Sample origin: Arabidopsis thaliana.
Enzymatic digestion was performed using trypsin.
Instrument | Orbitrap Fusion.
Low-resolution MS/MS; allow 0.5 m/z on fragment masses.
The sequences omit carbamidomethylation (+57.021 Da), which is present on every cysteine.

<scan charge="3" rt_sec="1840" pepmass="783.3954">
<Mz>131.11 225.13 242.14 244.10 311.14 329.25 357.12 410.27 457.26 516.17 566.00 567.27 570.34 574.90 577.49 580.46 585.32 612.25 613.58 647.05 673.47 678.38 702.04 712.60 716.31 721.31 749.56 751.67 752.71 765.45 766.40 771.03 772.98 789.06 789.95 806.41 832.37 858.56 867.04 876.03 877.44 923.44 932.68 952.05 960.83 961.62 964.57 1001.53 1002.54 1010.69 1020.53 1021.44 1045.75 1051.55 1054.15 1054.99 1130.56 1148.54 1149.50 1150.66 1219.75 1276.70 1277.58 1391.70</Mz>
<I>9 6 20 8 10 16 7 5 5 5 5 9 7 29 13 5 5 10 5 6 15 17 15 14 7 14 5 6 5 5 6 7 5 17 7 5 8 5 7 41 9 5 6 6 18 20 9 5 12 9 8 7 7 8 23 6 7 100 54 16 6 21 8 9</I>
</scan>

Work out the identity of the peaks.
225.13 b2-NH3; 242.14 b2; 311.14 b3-H2O; 329.25 b3; 410.27 b4-H2O; 457.26 a5; 570.34 a6; 574.90 y12++; 577.49 y6; 678.38 y7; 789.06 y18++; 806.41 y8; 832.37 y19++; 858.56 a10; 867.04 y20-H2O++; 876.03 y20++; 877.44 y9; 923.44 y21-H2O++; 932.68 y21++; 952.05 y22-H2O++; 960.83 y22++; 964.57 y10; 1001.53 y23-H2O++; 1010.69 y23++; 1051.55 y11; 1054.15 y24++; 1130.56 y12-H2O; 1148.54 y12; 1149.50 y12 isotope; 1219.75 y13; 1276.70 y14; 1277.58 y14 isotope; 1391.70 y15

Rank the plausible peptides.
LQSVGISSGGADGAPSSAQTGGTSKK, high

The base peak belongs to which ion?
Peak at m/z 1148.54, assigned y12: the last 12 residues (PSSAQTGGTSKK), charge 1+.

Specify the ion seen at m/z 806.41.
m/z 806.41 is assigned as y8, that is, the last 8 residues (QTGGTSKK), charge 1+.

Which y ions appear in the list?
y6, y7, y8, y9, y10, y11, y12, y13, y14, y15, y18, y19, y20, y21, y22, y23 and y24.

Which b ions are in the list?
b2 and b3.